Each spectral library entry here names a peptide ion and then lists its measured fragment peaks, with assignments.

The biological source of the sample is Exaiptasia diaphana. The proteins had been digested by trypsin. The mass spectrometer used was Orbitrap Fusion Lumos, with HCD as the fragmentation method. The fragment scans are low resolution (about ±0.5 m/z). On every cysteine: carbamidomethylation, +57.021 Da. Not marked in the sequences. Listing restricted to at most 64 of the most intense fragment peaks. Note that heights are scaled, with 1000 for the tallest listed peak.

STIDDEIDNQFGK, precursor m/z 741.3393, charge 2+
120.1 Th, 225 <immonium F>
129.1 Th, 591 <y1-H2O>
130.1 Th, 209
136.0 Th, 254
143.1 Th, 246
147.1 Th, 175 <y1>
169.1 Th, 202
171.1 Th, 149 <b2-H2O>
173.1 Th, 1000
175.2 Th, 460
183.2 Th, 158
185.1 Th, 146
186.2 Th, 153 <y2-H2O>
187.2 Th, 170 <y2-NH3>
189.1 Th, 172 <b2>
197.2 Th, 279
199.2 Th, 158
200.1 Th, 244
201.2 Th, 557
204.2 Th, 160 <y2>
228.3 Th, 303
229.1 Th, 153
240.1 Th, 144
242.2 Th, 143
243.2 Th, 167
244.2 Th, 225
284.2 Th, 211 <b3-H2O>
302.2 Th, 204 <b3>
327.2 Th, 366
351.3 Th, 229 <y3>
355.2 Th, 197
416.3 Th, 146
435.2 Th, 154
487.4 Th, 208
524.0 Th, 252
556.1 Th, 268
591.4 Th, 190
610.0 Th, 175
637.3 Th, 187
642.0 Th, 298
650.5 Th, 600
688.9 Th, 188
691.3 Th, 220 <y6-NH3>
701.2 Th, 189
708.4 Th, 214 <y6>
709.6 Th, 158
713.3 Th, 144
732.7 Th, 164
749.5 Th, 748
762.5 Th, 146
821.5 Th, 192 <y7>
848.5 Th, 360
875.6 Th, 172
963.6 Th, 724
1042.5 Th, 230
1043.5 Th, 172
1046.7 Th, 497
1065.6 Th, 198 <y9>
1110.7 Th, 287
1117.7 Th, 421
1180.5 Th, 278 <y10>
1181.7 Th, 327
1218.8 Th, 388
1282.7 Th, 348
Match confidence: near certain, 99%

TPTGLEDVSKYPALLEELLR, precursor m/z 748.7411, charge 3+
120.1 Th, 527
129.1 Th, 514
130.1 Th, 217
136.1 Th, 740 <immonium Y>
147.1 Th, 230
159.1 Th, 181
171.1 Th, 220 <a2>
175.2 Th, 221 <y1>
183.1 Th, 178
187.2 Th, 177
199.2 Th, 248 <b2>
201.2 Th, 398 <y3^2>
216.1 Th, 222
226.1 Th, 178
229.2 Th, 181
243.1 Th, 247
244.1 Th, 393
245.1 Th, 193
315.2 Th, 199
357.2 Th, 192 <b4>
392.2 Th, 228
479.3 Th, 187
503.3 Th, 178
527.5 Th, 371 <y9^2>
528.4 Th, 201
530.4 Th, 196 <y4>
531.4 Th, 278
572.6 Th, 224
574.4 Th, 189
587.5 Th, 191 <b11-H2O^2>
599.5 Th, 229
601.4 Th, 179
603.4 Th, 181
609.2 Th, 211 <y10^2>
610.1 Th, 189
628.6 Th, 219
629.4 Th, 214
631.5 Th, 186
659.5 Th, 275 <y5>
672.2 Th, 203
673.3 Th, 200
685.3 Th, 209
713.4 Th, 239
714.4 Th, 207
716.5 Th, 213 <y12^2>
722.5 Th, 231
730.3 Th, 193
731.3 Th, 343
732.4 Th, 282
740.2 Th, 189
772.5 Th, 293 <y6>
773.4 Th, 202
838.6 Th, 199
873.6 Th, 180
882.3 Th, 180
885.6 Th, 345 <y7>
888.6 Th, 203
892.6 Th, 181
956.6 Th, 264 <y8>
957.6 Th, 220
1023.8 Th, 281 <y18^2>
1053.7 Th, 1000 <y9>
1054.7 Th, 527 <y9 isotope>
1055.6 Th, 206
Match confidence: near certain, 99%

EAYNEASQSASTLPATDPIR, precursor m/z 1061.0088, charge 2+
136.7 Th, 185
175.8 Th, 114
183.8 Th, 44
201.8 Th, 86
216.8 Th, 45
226.8 Th, 55
244.8 Th, 177
278.9 Th, 170
297.6 Th, 43
315.7 Th, 125
346.7 Th, 46
367.7 Th, 46
368.7 Th, 75
384.9 Th, 52
385.7 Th, 993
386.6 Th, 204
390.5 Th, 50
407.6 Th, 102
415.5 Th, 63
433.6 Th, 66
444.5 Th, 43
460.5 Th, 65
461.5 Th, 93
478.5 Th, 109 <b4>
500.6 Th, 69 <y4>
562.5 Th, 42 <y11-H2O^2>
572.4 Th, 43
589.4 Th, 183 <b5-H2O>
590.5 Th, 96
601.6 Th, 61 <y5>
607.5 Th, 82 <b5>
633.5 Th, 47
660.5 Th, 64 <b6-H2O>
661.4 Th, 61
672.6 Th, 47 <y6>
678.5 Th, 55 <b6>
703.4 Th, 46
747.4 Th, 55 <b7-H2O>
752.6 Th, 76 <y7-NH3>
769.6 Th, 1000 <y7>
770.6 Th, 410 <y7 isotope>
771.6 Th, 75
882.6 Th, 198 <y8>
883.6 Th, 98 <y8 isotope>
983.7 Th, 171 <y9>
984.7 Th, 97 <y9 isotope>
1070.7 Th, 371 <y10>
1071.7 Th, 214 <y10 isotope>
1072.7 Th, 58
1141.7 Th, 289 <y11>
1142.7 Th, 180 <y11 isotope>
1143.7 Th, 49
1228.8 Th, 452 <y12>
1229.8 Th, 275 <y12 isotope>
1230.7 Th, 86
1339.8 Th, 78 <y13-NH3>
1340.8 Th, 44 <y13-NH3 isotope>
1356.8 Th, 133 <y13>
1357.8 Th, 99 <y13 isotope>
1443.9 Th, 240 <y14>
1444.8 Th, 195 <y14 isotope>
1445.9 Th, 65
1514.9 Th, 115 <y15>
1515.8 Th, 98 <y15 isotope>
Match confidence: near certain, 99%

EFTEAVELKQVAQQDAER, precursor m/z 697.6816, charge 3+
120.2 Th, 446 <immonium F>
129.1 Th, 1000
130.1 Th, 269
136.1 Th, 494
143.1 Th, 376
171.1 Th, 401
175.1 Th, 365 <y1>
185.1 Th, 284
200.2 Th, 361
201.2 Th, 312
215.2 Th, 257
228.2 Th, 517
229.1 Th, 292
231.1 Th, 353
235.2 Th, 302
249.2 Th, 399 <a2>
282.1 Th, 233
299.2 Th, 745
301.1 Th, 373
360.2 Th, 264 <b3-H2O>
372.2 Th, 323
375.2 Th, 251 <y3>
398.4 Th, 562
400.3 Th, 249
471.3 Th, 860
485.4 Th, 229
490.3 Th, 256 <y4>
493.4 Th, 233
528.4 Th, 398
556.7 Th, 284
561.8 Th, 335
564.2 Th, 241
568.4 Th, 255
581.4 Th, 268
582.4 Th, 316
585.4 Th, 323
587.4 Th, 303
594.4 Th, 231
599.4 Th, 278
612.6 Th, 234
618.3 Th, 360 <y5>
643.6 Th, 271 <y11^2>
647.5 Th, 253
652.5 Th, 243
663.4 Th, 250
664.4 Th, 272 <b12-H2O^2>
681.4 Th, 558
689.5 Th, 263
690.5 Th, 229
707.7 Th, 243
728.4 Th, 240 <y6-H2O or b13-H2O^2>
746.4 Th, 270 <y6>
757.6 Th, 367 <y13^2>
792.7 Th, 245
817.5 Th, 494 <y7>
818.5 Th, 289 <y7 isotope>
857.6 Th, 272 <y15^2>
908.3 Th, 330 <y16^2>
916.4 Th, 672 <y8>
917.5 Th, 379 <y8 isotope>
1017.6 Th, 248
1044.6 Th, 498 <y9>
1045.7 Th, 308 <y9 isotope>
1112.6 Th, 356
Match confidence: near certain, 99%

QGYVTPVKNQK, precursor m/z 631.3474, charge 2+
120.1 Th, 112
129.1 Th, 1000 <y1-H2O>
130.1 Th, 364
136.1 Th, 139 <immonium Y>
147.1 Th, 644 <y1>
175.1 Th, 109
199.2 Th, 122
217.2 Th, 149
275.3 Th, 136 <y2>
276.2 Th, 177
294.2 Th, 329
349.2 Th, 138 <b3>
389.4 Th, 122 <y3>
391.3 Th, 277
403.4 Th, 216
422.3 Th, 264
439.2 Th, 123
456.6 Th, 216
471.1 Th, 200
484.9 Th, 232
487.6 Th, 121
514.5 Th, 170
532.3 Th, 125 <b5-NH3>
537.4 Th, 159
544.5 Th, 178
556.7 Th, 149
558.4 Th, 127 <b10^2 or y10-H2O^2>
560.9 Th, 245
567.6 Th, 196 <y10^2>
570.0 Th, 959
574.3 Th, 142
578.8 Th, 629
579.4 Th, 533
592.4 Th, 167
599.1 Th, 201
600.0 Th, 700
602.3 Th, 139
609.9 Th, 188
613.5 Th, 133
614.3 Th, 137
620.3 Th, 128
622.6 Th, 681 <prec-H2O^2>
623.4 Th, 206
643.4 Th, 135
708.4 Th, 213
709.3 Th, 110
713.5 Th, 322 <y6>
714.4 Th, 127 <y6 isotope>
717.3 Th, 189
735.3 Th, 198
814.6 Th, 188 <y7>
843.5 Th, 211
854.5 Th, 119
863.4 Th, 255
864.4 Th, 174
871.5 Th, 384
872.5 Th, 203
882.4 Th, 111
913.6 Th, 109 <y8>
1010.5 Th, 137
1028.6 Th, 129
1087.7 Th, 157
1115.6 Th, 158 <b10>
1116.6 Th, 151
Match confidence: near certain, 99%

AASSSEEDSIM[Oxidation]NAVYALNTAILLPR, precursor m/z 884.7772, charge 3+
120.1 Th, 405
129.1 Th, 173
136.1 Th, 580 <immonium Y>
159.1 Th, 293 <b4^2>
175.1 Th, 217 <y1>
185.2 Th, 201
186.1 Th, 171
235.1 Th, 295
262.0 Th, 213
271.2 Th, 176
272.2 Th, 742 <y2>
385.2 Th, 636 <y3>
386.2 Th, 218 <y3 isotope>
432.4 Th, 201
497.2 Th, 203
498.4 Th, 644 <y4>
499.3 Th, 175 <y4 isotope>
533.3 Th, 185 <b6>
562.7 Th, 256
604.4 Th, 243
611.4 Th, 511 <y5>
612.5 Th, 187 <y5 isotope>
619.9 Th, 323 <b12^2>
655.5 Th, 976 <b13^2>
656.4 Th, 195
682.5 Th, 582 <y6>
683.4 Th, 215 <y6 isotope>
703.4 Th, 170
705.2 Th, 218 <b14^2>
706.2 Th, 163
740.4 Th, 263
760.5 Th, 193
777.3 Th, 224 <b8>
783.5 Th, 524 <y7>
784.5 Th, 302 <y7 isotope>
786.5 Th, 190 <b15^2>
808.5 Th, 163
817.5 Th, 312
879.5 Th, 219 <y8-H2O>
880.5 Th, 229 <y8-NH3>
887.6 Th, 272
897.6 Th, 969 <y8>
898.6 Th, 604 <y8 isotope>
899.6 Th, 227
932.4 Th, 264
959.4 Th, 182 <b10-H2O>
977.5 Th, 179 <b10>
993.6 Th, 163 <y9-NH3>
1010.7 Th, 625 <y9>
1011.7 Th, 346 <y9 isotope>
1012.7 Th, 184
1064.6 Th, 205 <y10-NH3>
1079.6 Th, 433
1080.6 Th, 341
1081.7 Th, 814 <y10>
1082.7 Th, 469 <y10 isotope>
1124.5 Th, 219 <b11>
1227.8 Th, 249 <y11-NH3>
1244.8 Th, 1000 <y11>
1245.8 Th, 613 <y11 isotope>
1246.7 Th, 278
1309.6 Th, 262 <b13>
1343.9 Th, 169 <y12>
1344.8 Th, 238
Match confidence: near certain, 99%